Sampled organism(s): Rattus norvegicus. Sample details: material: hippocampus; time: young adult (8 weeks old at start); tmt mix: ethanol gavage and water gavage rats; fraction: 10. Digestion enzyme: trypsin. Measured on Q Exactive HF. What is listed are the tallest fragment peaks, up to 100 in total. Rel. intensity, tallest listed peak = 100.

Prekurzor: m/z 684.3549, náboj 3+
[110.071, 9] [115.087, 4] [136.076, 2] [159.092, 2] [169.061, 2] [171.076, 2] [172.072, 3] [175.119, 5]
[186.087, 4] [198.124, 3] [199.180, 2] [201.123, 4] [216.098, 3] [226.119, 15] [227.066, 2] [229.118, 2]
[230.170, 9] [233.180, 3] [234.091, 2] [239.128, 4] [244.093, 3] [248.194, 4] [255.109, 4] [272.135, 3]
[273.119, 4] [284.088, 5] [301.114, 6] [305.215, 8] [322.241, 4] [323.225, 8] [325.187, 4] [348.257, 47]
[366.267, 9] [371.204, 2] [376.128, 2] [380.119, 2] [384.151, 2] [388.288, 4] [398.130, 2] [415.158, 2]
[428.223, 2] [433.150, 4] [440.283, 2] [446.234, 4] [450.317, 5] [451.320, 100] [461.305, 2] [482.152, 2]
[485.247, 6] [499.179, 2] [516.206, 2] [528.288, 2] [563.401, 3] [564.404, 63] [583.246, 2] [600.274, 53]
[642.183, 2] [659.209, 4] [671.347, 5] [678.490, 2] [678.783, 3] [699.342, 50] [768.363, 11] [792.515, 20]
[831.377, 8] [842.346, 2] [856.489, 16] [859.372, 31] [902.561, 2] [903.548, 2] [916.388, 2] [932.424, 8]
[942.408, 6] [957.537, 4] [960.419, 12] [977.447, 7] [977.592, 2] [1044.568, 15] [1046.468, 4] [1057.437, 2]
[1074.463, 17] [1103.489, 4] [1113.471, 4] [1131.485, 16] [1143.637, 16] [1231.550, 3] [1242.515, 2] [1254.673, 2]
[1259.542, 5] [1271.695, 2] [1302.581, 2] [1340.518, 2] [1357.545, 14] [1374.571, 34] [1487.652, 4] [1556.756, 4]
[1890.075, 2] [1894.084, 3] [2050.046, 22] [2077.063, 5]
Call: DRVNDVC[Carbamidomethyl]TNGQDLIK[TMTpro]
How sure: secure
Close rivals: nothing close
Mods: carbamidomethylation on C7 and a TMTpro tag on K15; Molecular formula: C78[13C]7H144N24[15N]2O30S; Calculated mass: 2050.0438 Da; Explained intensity: 64%; Neutral mass: 2050.043 Da
Peak identities: y1 (451.320) | y2 (564.404) | y4 (792.515) | y6 (977.592) | b2 (272.135) | b3 (371.204) | b4 (485.247) | b5 (600.274) | b6 (699.342) | b7 (859.372) | b8 (960.419) | b9 (1074.463) | b10 (1131.485) | b11 (1259.542) | b12 (1374.571) | b13 (1487.652) | y5-18 (902.561) | y5-17 (903.548) | b2-17 (255.109) | b5-17 (583.246) | b7-17 (842.346) | b8-18 (942.408) | b9-17 (1057.437) | b10-18 (1113.471) | b11-17 (1242.515) | b12-17 (1357.545) | b12-18^2 (678.783) | a6 (671.347) | a7 (831.377) | a8 (932.424) | a9 (1046.468) | a10 (1103.489) | a11 (1231.550) | int. NG (172.072) | int. GQ (186.087) | int. DL-28 (201.123) | int. TN (216.098) | int. DL (229.118) | int. QD (244.093) | int. TNG (273.119) | int. GQD (301.114) | int. C[Carbamidomethyl]TN (376.128) | int. NGQD (415.158) | int. C[Carbamidomethyl]TNG (433.150) | intact tag (305.215)